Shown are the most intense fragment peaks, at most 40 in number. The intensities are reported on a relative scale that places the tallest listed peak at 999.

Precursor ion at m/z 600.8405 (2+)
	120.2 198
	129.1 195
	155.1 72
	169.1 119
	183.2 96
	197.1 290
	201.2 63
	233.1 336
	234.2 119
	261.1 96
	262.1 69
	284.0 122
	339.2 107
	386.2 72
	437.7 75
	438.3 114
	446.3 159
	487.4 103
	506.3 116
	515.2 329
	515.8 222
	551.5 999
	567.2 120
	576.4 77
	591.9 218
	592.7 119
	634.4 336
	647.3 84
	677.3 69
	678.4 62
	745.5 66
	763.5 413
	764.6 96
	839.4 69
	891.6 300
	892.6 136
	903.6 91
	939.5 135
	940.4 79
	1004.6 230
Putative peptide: VPLKEFTGPGR, probability 0.99
Modifications: none | Formula: C55H89N15O15 | Calculated monoisotopic mass: 1199.6663 Da | Mass error: +0.2 ppm | Intensity explained: 57% | Cleavages seen: 7 of 10 | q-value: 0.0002 | Source protein: 30S ribosomal protein S1 (rpsA, A0A1S1P200) | Residues: 58-68 | Organism: Methylorubrum extorquens | Precursor neutral mass: 1199.666 Da | Order not shown by the fragments: G8-R11
Assigned peaks:
120.2 → immonium F
169.1 → a2
197.1 → b2
386.2 → y4
438.3 → b4
446.3 → y8++
487.4 → y5
551.5 → y10++
591.9 → parent-H2O++
634.4 → y6
745.5 → y7-H2O
763.5 → y7
764.6 → y7 isotope
891.6 → y8
892.6 → y8 isotope
1004.6 → y9

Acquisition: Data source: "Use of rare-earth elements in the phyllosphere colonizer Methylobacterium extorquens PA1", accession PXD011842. The sample derives from Methylorubrum extorquens PA1. Sample conditions: strain: PA1; material: bacterial cells. The peptides result from digestion with trypsin. The spectra come from Orbitrap Fusion, and fragmentation was by HCD. Low-resolution MS/MS; allow 0.5 m/z on fragment masses.